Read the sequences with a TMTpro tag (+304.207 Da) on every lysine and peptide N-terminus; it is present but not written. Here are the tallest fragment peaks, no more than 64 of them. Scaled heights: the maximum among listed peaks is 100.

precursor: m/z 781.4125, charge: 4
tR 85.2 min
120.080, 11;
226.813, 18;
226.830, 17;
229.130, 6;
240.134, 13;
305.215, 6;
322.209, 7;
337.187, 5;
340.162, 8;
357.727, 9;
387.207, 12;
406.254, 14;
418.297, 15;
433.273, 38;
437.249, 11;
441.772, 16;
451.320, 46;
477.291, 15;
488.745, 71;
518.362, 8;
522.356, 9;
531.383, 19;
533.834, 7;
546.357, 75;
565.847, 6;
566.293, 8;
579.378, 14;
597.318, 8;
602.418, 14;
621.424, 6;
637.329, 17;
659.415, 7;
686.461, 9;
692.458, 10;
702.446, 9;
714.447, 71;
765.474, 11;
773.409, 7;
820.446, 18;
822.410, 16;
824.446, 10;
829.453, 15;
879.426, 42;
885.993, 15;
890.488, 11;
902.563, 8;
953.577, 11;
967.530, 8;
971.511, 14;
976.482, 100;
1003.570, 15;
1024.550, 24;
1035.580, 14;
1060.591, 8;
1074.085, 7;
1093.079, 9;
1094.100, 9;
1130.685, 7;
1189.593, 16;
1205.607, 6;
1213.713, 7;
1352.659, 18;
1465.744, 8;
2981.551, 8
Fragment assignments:
| m/z | ion |
|---|---|
| 437.249 | y3 +YVR |
| 566.293 | y4 +E |
| 637.329 | y5 +A |
| 822.410 | y7 +GQ |
| 879.426 | y8 +G |
| 976.482 | y9 +P |
| 488.745 | y9^2+ |
| 1189.593 | y12 +GGV |
| 1352.659 | y13 +Y |
| 1465.744 | y14 +L |
| 433.273 | b1 +Q |
| 546.357 | b2 +I |
| 714.447 | b4 +PA |
| 953.577 | b7 +PAA |
| 829.453 | b13^2+ |
| 885.993 | b14^2+ +L |
| 967.530 | b15^2+ +Y |
| 1024.550 | b17^2+ +GG |
| 1074.085 | b18^2+ +V |
| 820.446 | b13-18^2+ |
| 518.362 | a2 |
| 240.134 | int APA |
| 337.187 | int PAPA |
| 340.162 | int PGGQ |
| 120.080 | imm(F) |
| 305.215 | tag ion |
Ranking:
1. QIPAPAALFGYSHLYGGVPGGQAEYVR (99%)
Error: -3.2 ppm
Explained intensity: 59%
Bonds covered: 14 of 26

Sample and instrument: The protease used was trypsin. The instrument was Orbitrap Fusion Lumos.